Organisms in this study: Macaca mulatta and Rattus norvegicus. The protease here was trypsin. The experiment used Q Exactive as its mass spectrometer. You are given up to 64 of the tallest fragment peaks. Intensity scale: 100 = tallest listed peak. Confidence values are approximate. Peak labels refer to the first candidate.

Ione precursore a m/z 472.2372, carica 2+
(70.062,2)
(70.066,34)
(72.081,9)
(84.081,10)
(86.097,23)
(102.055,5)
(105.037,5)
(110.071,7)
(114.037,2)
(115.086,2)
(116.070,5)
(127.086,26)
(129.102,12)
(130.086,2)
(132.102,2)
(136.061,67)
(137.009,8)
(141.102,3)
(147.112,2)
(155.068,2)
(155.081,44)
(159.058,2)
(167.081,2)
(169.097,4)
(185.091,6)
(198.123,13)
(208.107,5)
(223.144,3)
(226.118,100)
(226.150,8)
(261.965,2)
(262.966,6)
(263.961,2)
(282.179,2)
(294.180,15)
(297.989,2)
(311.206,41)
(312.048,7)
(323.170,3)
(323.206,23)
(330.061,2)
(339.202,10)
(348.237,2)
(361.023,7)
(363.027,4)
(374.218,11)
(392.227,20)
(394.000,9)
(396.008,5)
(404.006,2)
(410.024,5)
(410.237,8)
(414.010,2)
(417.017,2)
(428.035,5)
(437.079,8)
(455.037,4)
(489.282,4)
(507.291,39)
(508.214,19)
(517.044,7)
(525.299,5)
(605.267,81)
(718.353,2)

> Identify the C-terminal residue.
Proline, symbol P.

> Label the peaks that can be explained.
116.070: y1 | 508.214: y4 | 605.267: y5 | 718.353: y6 | 155.081: b2 | 226.118: b3 | 339.202: b4 | 185.091: y2-H3PO4 | 410.237: y4-H3PO4 | 507.291: y5-H3PO4 | 208.107: b3-H2O | 127.086: a2 | 198.123: a3 | 311.206: a4 | 141.102: internal-PA-CO | 169.097: internal-PA | 282.179: internal-PAL | 323.206: internal-PPK | 70.066: imm. P | 84.081: imm. K-NH3 | 86.097: imm. L/I

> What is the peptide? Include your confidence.
- GPALPPKS(+79.97)P | very strong

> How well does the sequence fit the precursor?
The deviation from the calculated m/z of 472.2361 is +2.4 ppm.